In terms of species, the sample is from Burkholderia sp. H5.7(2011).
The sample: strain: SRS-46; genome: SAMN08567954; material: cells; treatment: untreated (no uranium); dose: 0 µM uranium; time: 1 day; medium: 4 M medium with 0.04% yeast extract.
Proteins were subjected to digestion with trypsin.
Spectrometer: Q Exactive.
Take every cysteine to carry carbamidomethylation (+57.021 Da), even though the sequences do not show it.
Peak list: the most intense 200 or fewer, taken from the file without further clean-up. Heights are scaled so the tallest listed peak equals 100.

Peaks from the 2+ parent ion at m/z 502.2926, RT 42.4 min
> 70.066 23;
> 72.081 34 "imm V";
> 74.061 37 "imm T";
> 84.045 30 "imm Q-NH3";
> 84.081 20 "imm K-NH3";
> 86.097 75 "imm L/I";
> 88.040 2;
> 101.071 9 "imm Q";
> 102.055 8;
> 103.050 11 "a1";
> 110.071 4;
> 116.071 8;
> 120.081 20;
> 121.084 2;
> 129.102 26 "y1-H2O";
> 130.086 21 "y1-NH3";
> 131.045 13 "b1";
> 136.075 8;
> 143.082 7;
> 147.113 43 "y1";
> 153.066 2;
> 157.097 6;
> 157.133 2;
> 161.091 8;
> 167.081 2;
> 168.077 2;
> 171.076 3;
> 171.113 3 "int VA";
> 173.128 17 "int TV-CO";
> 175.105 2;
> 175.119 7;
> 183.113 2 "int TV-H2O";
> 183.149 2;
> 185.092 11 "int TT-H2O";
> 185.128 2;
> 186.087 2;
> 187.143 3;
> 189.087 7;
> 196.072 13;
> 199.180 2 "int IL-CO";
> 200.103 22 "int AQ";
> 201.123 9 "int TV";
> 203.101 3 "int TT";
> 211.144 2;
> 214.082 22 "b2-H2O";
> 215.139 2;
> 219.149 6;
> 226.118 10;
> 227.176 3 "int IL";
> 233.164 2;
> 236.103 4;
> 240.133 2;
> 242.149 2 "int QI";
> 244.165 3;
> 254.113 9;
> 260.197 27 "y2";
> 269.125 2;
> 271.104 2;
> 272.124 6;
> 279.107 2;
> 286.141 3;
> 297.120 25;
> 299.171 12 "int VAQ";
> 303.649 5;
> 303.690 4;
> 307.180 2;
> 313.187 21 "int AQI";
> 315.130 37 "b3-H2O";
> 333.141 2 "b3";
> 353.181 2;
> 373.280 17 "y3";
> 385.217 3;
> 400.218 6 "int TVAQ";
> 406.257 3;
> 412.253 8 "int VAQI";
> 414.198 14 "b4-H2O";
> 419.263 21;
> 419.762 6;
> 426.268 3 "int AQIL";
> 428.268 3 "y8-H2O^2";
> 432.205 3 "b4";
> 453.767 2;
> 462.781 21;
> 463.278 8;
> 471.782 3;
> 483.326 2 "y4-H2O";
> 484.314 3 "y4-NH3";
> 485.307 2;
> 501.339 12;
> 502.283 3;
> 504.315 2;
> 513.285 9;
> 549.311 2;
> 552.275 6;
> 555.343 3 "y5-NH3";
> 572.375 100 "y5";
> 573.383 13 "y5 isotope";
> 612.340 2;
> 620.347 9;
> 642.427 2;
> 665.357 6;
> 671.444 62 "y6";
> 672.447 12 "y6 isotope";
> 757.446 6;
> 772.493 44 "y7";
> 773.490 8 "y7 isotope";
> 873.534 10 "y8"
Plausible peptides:
  [+43.0058]-STTVAQILK (90%)
Monoisotopic mass: 1002.5710 Da
Precursor error: -0.3 ppm
Share of listed intensity explained: 69%
Backbone bonds with an ion: 7 of 8
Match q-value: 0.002
Observed mass: 1002.571 Da
Order not fixed by the main ion series: A5-Q6